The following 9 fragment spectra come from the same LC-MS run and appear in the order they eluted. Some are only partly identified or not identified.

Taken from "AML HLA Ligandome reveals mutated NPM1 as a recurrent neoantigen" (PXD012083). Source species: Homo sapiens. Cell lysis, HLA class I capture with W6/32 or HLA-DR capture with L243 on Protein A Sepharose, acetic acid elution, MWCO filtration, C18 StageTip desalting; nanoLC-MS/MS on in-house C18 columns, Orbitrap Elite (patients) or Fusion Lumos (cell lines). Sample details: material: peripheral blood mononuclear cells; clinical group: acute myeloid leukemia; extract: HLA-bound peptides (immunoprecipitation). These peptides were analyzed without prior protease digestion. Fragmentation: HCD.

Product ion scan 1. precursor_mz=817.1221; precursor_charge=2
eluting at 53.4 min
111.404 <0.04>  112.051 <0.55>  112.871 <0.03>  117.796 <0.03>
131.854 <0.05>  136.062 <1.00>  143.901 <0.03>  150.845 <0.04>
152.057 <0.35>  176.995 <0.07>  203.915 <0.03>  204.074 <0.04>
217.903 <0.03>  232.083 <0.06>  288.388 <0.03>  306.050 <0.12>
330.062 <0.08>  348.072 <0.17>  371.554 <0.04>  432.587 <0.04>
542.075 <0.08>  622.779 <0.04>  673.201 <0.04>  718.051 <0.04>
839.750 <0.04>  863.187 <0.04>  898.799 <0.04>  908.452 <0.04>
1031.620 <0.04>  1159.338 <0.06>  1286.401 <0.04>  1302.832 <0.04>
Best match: none found

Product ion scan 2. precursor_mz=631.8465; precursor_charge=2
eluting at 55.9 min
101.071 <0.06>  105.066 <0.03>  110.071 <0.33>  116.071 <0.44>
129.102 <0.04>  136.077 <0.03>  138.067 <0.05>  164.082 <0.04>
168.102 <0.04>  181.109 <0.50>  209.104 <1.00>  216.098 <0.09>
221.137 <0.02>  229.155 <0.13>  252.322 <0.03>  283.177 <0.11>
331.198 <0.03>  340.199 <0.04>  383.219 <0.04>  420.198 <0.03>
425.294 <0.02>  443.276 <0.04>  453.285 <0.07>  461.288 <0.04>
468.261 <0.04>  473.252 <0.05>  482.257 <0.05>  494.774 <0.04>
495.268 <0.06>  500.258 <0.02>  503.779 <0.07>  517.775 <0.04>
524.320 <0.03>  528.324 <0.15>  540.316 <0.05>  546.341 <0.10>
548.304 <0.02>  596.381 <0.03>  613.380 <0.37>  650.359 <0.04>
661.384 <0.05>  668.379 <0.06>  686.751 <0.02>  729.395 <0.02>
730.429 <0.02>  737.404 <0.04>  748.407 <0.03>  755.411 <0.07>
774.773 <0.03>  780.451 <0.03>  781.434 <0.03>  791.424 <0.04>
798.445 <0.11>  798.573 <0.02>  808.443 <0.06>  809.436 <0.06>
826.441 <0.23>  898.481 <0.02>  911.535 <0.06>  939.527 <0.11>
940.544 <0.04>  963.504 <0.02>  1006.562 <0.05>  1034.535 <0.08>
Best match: no peptide assigned

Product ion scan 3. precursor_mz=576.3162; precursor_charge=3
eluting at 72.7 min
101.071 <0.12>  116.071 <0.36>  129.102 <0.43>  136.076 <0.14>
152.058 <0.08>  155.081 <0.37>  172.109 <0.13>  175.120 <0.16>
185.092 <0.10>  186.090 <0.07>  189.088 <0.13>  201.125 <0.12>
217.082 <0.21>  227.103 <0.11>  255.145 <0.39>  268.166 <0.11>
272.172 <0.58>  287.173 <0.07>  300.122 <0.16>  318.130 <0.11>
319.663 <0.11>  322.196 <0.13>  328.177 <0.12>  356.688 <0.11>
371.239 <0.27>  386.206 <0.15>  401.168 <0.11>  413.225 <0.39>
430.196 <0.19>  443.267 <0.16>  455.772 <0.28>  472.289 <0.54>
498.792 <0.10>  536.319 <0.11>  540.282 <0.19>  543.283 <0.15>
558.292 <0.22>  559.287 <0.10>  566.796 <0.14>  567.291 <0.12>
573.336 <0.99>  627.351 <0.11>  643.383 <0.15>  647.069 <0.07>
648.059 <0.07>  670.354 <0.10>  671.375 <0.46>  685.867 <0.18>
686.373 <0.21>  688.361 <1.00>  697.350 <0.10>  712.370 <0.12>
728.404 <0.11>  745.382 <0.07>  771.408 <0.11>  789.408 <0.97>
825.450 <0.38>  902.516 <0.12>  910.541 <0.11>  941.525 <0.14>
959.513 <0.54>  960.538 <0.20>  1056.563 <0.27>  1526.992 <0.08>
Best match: unassigned

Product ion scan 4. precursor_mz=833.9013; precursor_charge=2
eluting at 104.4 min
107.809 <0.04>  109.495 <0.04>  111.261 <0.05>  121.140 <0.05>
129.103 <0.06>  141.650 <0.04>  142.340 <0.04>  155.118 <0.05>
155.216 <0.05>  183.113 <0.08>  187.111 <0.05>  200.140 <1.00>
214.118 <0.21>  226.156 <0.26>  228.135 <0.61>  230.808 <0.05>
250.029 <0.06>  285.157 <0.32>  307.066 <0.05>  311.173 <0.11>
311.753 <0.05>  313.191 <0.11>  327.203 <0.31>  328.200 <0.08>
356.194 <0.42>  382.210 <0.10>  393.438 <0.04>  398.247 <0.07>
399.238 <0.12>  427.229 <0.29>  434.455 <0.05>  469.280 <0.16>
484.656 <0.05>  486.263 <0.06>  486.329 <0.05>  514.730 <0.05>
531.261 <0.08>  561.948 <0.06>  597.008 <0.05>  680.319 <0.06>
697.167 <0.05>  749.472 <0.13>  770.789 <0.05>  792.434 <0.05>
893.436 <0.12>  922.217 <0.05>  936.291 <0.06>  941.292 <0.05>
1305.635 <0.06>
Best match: no reliable match

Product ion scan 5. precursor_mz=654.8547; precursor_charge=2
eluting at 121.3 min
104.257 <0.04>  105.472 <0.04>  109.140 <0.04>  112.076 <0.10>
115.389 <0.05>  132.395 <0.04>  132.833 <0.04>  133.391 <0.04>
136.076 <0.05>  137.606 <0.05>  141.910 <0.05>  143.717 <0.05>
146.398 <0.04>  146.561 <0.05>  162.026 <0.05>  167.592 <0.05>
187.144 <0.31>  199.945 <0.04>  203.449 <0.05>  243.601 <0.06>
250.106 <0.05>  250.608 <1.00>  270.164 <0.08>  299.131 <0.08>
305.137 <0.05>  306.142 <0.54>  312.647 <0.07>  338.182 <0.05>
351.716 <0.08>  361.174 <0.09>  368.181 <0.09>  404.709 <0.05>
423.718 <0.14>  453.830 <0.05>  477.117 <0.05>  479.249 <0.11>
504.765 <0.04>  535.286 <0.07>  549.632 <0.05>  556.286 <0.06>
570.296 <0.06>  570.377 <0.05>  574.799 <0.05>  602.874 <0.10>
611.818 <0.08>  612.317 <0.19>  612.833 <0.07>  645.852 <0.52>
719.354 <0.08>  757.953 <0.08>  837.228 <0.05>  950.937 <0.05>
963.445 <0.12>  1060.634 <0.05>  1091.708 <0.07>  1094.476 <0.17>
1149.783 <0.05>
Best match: unassigned

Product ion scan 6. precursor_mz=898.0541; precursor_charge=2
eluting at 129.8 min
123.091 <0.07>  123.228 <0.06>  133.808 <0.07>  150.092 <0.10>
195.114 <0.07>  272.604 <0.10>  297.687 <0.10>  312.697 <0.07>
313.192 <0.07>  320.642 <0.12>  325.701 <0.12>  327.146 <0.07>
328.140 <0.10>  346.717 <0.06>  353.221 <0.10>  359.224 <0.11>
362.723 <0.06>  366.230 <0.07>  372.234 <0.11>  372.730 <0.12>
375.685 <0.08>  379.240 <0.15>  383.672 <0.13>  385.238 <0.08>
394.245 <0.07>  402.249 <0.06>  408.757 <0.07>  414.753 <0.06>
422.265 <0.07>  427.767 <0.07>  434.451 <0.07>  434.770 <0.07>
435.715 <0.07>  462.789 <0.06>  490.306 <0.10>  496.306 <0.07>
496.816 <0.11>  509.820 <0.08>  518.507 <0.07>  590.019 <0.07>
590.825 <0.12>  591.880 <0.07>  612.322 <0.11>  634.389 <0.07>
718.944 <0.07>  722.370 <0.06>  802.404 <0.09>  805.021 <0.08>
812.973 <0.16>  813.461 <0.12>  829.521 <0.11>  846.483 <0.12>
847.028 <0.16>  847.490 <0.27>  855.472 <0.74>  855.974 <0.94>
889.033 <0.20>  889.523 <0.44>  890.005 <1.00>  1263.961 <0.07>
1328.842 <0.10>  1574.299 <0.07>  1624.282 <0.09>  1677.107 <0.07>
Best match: no peptide assigned

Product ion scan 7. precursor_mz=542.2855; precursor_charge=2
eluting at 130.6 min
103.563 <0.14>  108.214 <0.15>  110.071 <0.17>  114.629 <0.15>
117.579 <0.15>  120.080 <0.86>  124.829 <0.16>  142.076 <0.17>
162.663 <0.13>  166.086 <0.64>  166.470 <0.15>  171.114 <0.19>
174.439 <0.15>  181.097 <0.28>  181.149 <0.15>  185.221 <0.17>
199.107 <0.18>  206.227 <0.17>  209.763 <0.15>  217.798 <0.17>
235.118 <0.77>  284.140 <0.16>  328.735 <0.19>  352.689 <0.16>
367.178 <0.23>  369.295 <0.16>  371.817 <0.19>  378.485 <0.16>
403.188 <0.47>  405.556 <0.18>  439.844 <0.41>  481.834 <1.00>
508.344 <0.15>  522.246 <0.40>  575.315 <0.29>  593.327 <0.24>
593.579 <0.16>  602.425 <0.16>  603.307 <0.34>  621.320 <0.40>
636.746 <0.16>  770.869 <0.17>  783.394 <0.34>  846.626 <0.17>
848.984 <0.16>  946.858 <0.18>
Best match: HPWTVPTVF
Estimated confidence: moderate, 75%
Matched peaks: 110.071 -> imm(H), 120.080 -> imm(F), 166.086 -> y(1), 235.118 -> b(2), 403.188 -> b(3)-H2O, 522.246 -> b(4), 603.307 -> b(5)-H2O, 621.320 -> b(5)

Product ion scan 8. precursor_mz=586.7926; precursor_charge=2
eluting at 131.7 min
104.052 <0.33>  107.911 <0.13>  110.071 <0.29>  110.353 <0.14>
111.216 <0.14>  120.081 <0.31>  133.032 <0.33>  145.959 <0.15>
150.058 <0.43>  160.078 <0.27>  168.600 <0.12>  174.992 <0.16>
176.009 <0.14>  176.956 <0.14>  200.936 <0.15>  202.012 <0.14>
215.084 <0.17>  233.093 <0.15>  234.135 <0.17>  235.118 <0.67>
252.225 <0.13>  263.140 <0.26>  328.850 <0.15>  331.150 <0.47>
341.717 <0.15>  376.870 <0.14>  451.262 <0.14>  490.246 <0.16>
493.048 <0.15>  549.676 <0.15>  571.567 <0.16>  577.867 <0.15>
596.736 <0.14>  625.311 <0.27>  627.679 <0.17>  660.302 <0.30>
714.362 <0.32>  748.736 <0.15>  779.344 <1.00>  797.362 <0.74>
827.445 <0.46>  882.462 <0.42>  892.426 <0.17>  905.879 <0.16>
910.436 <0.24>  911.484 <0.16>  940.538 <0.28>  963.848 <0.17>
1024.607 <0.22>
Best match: HPNYLGDLIM
Estimated confidence: strong, 90%
Formula: C53H81N13O15S
Matched peaks: 104.052 -> imm(M), 110.071 -> imm(H), 150.058 -> y(1), 235.118 -> b(2), 263.140 -> y(2), 331.150 -> b(3)-H2O, 625.311 -> b(5), 660.302 -> int(PNYLGD), 779.344 -> b(7)-H2O, 797.362 -> b(7), 892.426 -> b(8)-H2O, 910.436 -> b(8)

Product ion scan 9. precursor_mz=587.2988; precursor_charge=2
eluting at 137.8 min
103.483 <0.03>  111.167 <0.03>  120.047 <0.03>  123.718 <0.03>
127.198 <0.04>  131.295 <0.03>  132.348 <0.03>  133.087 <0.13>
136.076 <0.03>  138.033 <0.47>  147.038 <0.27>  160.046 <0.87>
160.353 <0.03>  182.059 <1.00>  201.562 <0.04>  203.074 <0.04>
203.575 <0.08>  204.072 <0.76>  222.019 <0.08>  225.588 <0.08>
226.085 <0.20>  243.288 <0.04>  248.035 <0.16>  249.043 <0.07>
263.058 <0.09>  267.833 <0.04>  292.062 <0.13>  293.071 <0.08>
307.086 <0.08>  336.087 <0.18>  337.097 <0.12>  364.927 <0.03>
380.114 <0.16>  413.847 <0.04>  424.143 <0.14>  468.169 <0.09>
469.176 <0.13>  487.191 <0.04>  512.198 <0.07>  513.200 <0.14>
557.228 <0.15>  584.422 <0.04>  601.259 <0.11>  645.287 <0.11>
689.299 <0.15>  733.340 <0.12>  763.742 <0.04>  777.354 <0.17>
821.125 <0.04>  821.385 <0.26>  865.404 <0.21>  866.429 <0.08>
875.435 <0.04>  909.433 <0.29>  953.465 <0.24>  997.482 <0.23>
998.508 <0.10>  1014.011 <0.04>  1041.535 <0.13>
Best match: unknown